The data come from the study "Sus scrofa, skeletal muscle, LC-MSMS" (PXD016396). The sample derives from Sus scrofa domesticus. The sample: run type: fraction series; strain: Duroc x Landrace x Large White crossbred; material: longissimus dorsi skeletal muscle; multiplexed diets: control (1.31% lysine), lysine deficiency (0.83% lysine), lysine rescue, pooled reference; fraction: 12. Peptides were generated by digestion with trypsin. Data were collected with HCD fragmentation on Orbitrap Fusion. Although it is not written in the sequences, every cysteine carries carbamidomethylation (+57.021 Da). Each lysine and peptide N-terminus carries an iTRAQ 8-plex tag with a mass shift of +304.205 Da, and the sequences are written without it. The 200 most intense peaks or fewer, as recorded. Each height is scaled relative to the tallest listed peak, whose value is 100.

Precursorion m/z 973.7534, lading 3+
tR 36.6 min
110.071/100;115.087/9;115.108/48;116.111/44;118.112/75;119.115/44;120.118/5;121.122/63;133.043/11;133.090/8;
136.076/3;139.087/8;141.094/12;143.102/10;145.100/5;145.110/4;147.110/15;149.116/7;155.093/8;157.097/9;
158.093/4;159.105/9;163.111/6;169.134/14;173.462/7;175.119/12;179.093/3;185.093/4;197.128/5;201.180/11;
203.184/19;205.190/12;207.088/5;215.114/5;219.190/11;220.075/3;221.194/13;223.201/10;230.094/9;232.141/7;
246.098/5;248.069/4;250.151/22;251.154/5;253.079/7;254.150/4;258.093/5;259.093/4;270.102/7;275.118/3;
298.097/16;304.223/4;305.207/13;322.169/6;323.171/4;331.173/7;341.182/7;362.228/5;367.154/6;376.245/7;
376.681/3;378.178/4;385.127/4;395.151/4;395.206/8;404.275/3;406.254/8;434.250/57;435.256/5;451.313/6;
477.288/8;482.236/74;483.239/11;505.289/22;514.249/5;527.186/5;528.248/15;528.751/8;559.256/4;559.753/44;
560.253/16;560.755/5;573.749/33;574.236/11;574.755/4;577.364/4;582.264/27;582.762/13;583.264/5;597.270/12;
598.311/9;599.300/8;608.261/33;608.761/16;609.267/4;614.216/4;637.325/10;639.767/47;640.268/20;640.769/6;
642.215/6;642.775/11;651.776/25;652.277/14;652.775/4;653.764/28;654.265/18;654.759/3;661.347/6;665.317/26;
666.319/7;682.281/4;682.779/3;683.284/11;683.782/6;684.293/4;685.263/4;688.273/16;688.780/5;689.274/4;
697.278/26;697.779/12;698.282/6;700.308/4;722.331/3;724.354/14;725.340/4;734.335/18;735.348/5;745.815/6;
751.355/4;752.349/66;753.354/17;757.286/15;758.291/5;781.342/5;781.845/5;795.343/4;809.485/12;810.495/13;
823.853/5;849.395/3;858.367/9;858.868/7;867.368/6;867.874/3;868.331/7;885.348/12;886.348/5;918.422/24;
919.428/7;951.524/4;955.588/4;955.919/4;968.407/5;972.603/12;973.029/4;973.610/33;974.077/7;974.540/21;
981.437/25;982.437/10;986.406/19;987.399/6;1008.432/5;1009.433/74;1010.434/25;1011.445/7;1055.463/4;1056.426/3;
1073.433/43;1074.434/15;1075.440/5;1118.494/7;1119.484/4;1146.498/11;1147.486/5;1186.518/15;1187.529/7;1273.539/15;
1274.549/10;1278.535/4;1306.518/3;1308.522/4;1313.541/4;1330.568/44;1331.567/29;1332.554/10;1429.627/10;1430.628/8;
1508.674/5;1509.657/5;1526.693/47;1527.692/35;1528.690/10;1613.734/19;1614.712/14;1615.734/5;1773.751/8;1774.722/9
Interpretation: EACSPCHCSPVGSLSTQCDSYGR
Conf.: 99%
Matched intensity: 63%
Cleavages seen: 22 of 22
Observed mass: 2918.238 Da
Ion assignments:
y1: 175.119
y2: 232.141
y3: 395.206
y4: 482.236
y5: 597.270
y6: 757.286
y7: 885.348
y8: 986.406
y9: 1073.433
y10: 1186.518
y11: 1273.539
y12: 1330.568
y13: 1429.627
y14: 1526.693
y15: 1613.734
y16: 1773.751
b1: 434.250
b2: 505.289
b3: 665.317
b4: 752.349
b5: 849.395
b6: 1009.433
b7: 1146.498
b7^2: 573.749
b8: 1306.518
b8^2: 653.764
b9^2: 697.278
b10^2: 745.815
b11^2: 795.343
b12^2: 823.853
b13^2: 867.368
y1-NH3: 158.093
y2-NH3: 215.114
y3-NH3: 378.178
y7-NH3: 868.331
y12-NH3: 1313.541
y14-H2O: 1508.674
y14-NH3: 1509.657
b4-H2O: 734.335
b9-H2O^2: 688.273
b13-H2O^2: 858.367
a1: 406.254
a2: 477.288
a3: 637.325
a4: 724.354
a6: 981.437
a7: 1118.494
a8: 1278.535
int. VG: 157.097
int. PV-CO: 169.134
int. SP: 185.093
int. PV: 197.128
int. CS-CO: 220.075
int. PC-CO: 230.094
int. CS: 248.069
int. PVG: 254.150
int. PC: 258.093
int. CH-CO: 270.102
int. CH: 298.097
int. SPVG: 341.182
int. HCS: 385.127
int. PCH: 395.151
int. PCHCS: 642.215
imm(H): 110.071
imm(C(cam)): 133.043
imm(Y): 136.076
reporter: 115.108
reporter: 116.111
reporter: 118.112
reporter: 119.115
reporter: 120.118
reporter: 121.122
b1 M+1: 435.256
y4 M+1: 483.239
b8^2 M+1: 654.265
b3 M+1: 666.319
b9-H2O^2 M+1: 688.780
b9^2 M+1: 697.779
b9^2 M+2: 698.282
b4 M+1: 753.354
y6 M+1: 758.291
b13-H2O^2 M+1: 858.868
b13^2 M+1: 867.874
y7 M+1: 886.348
a6 M+1: 982.437
b6 M+1: 1010.434
b6 M+2: 1011.445
y9 M+1: 1074.434
y9 M+2: 1075.440
y10 M+1: 1187.529
y11 M+1: 1274.549
y12 M+1: 1331.567
y13 M+1: 1430.628
y14 M+1: 1527.692
y14 M+2: 1528.690